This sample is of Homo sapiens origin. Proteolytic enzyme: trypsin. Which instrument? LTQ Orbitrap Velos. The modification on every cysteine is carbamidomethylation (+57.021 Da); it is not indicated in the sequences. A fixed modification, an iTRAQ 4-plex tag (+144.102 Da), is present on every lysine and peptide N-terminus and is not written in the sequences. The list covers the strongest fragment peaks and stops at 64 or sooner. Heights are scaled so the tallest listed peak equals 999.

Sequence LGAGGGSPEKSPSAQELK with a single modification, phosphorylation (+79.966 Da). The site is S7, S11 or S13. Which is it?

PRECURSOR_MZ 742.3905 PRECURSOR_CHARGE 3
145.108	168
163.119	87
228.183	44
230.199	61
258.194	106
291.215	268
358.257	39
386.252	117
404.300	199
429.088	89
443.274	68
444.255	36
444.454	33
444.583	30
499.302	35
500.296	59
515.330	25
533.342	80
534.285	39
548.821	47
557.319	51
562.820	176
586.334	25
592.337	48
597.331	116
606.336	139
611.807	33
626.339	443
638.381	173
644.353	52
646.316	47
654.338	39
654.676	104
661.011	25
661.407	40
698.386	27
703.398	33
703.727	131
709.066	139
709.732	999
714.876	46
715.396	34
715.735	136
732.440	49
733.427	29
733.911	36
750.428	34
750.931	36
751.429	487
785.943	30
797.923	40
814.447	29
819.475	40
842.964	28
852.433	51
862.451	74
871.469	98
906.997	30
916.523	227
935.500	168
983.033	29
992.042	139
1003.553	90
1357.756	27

The modification lies on S7, hence LGAGGGS[+79.9663]PEKSPSAQELK. y9(2+) at 638.381, y11(2+) at 751.429 and y8 at 1003.553 will fit S7 but will not fit S11. Modification at S7 explains y9(2+) at 638.381, y11(2+) at 751.429 and y7 at 916.523; modification at S13 does not.

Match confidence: 0.99
Peak assignments:
145.11	intact tag
230.20	a1
258.19	b1
291.22	y1
358.26	a3
386.25	b3
404.30	y2
443.27	b4
499.30	int PEK
500.30	b5
515.33	y3-18
533.34	y3
557.32	b6
562.82	b10-98(2+)
586.33	int PEKS
606.34	b11-98(2+)
611.81	b10(2+)
626.34	b7-98
638.38	y9(2+)
646.32	b11-18(2+)
661.41	y4
709.73	parent-98(3+)
732.44	y5
751.43	y11(2+)
785.94	y12-98(2+)
797.92	b15-98(2+)
814.45	y13-98(2+)
819.48	y6
842.96	y14-98(2+)
852.43	b9-98
862.45	b16-98(2+)
871.47	y15-98(2+)
907.00	y16-98(2+)
916.52	y7
935.50	y17-98(2+)
1003.55	y8